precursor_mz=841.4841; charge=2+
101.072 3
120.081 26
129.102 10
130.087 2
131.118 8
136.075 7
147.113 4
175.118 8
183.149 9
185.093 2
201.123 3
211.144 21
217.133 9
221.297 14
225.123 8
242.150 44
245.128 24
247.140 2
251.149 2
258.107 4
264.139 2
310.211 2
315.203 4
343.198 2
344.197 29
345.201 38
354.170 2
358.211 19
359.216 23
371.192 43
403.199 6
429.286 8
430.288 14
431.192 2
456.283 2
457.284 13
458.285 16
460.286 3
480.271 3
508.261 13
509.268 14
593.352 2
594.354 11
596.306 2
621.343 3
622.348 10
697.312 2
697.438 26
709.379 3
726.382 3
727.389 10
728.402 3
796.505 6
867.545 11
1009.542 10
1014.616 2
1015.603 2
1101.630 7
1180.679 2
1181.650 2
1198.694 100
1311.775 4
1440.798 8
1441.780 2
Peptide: LQELPSFAVPAGILAR
Confidence in the match: very high, 99%
Modified residues: none
Molecular formula: C78H128N20O21
Monoisotopic mass: 1680.9563 Da
Error: -1.6 ppm
Bonds covered: 9 of 15
From protein: 3-oxo-5-alpha-steroid 4-dehydrogenase 2 (SRD5A2, P31213)
Species: Homo sapiens
Measured neutral mass: 1680.954 Da
Residues whose order the peaks leave open: L1-Q2, P10-A15
Ion assignments:
101.072 3 imm(Q)
120.081 26 imm(F)
129.102 10 ?
130.087 2 ?
131.118 8 ?
136.075 7 ?
147.113 4 ?
175.118 8 y1
183.149 9 LP-CO internal
185.093 2 PS internal
201.123 3 ?
211.144 21 LP internal
217.133 9 ?
221.297 14 ?
225.123 8 b2-NH3
242.150 44 b2
245.128 24 ?
247.140 2 ?
251.149 2 ?
258.107 4 QE internal
264.139 2 ?
310.211 2 ?
315.203 4 ?
343.198 2 a3
344.197 29 ?
345.201 38 ?
354.170 2 b3-NH3
358.211 19 ?
359.216 23 ?
371.192 43 b3
403.199 6 PSFA internal
429.286 8 ?
430.288 14 ?
431.192 2 ?
456.283 2 ?
457.284 13 ?
458.285 16 ?
460.286 3 ?
480.271 3 ?
508.261 13 ?
509.268 14 ?
593.352 2 ?
594.354 11 ?
596.306 2 ?
621.343 3 ?
622.348 10 ?
697.312 2 ?
697.438 26 y7
709.379 3 ?
726.382 3 ?
727.389 10 ?
728.402 3 ?
796.505 6 y8
867.545 11 y9
1009.542 10 ?
1014.616 2 y10
1015.603 2 ?
1101.630 7 y11
1180.679 2 y12-H2O
1181.650 2 y12-NH3
1198.694 100 y12
1311.775 4 y13
1440.798 8 y14
1441.780 2 ?

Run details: Biological source: Homo sapiens. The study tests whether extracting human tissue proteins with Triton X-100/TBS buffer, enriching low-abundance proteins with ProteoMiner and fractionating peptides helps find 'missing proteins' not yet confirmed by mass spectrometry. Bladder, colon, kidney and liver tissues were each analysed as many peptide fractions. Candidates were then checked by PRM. Experimental condition: material: liver tissue; method: LC-MS/MS, Q Exactive HF. Method used for fragmentation: HCD.